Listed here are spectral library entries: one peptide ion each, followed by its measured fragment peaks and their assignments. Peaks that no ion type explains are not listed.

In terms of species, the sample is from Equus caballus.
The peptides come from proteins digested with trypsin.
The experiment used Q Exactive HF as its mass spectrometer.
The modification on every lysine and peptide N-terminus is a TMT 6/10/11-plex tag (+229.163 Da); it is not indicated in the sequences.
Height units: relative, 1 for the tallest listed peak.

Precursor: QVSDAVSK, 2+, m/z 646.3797
230.170;1.000 [whole tag]
330.233;0.190 [a1]
358.228;0.502 [b1]
376.275;0.227 [y1]
429.302;0.072 [a2]
457.297;0.171 [b2]
463.307;0.252 [y2]
544.329;0.073 [b3]
562.375;0.099 [y3]
633.413;0.314 [y4]
637.380;0.156 [precursor-H2O²⁺]
659.356;0.378 [b4]
730.392;0.177 [b5]
748.441;0.065 [y5]
829.461;0.162 [b6]
835.472;0.244 [y6]
916.487;0.058 [b7]
934.544;0.179 [y7]
Reliability: secure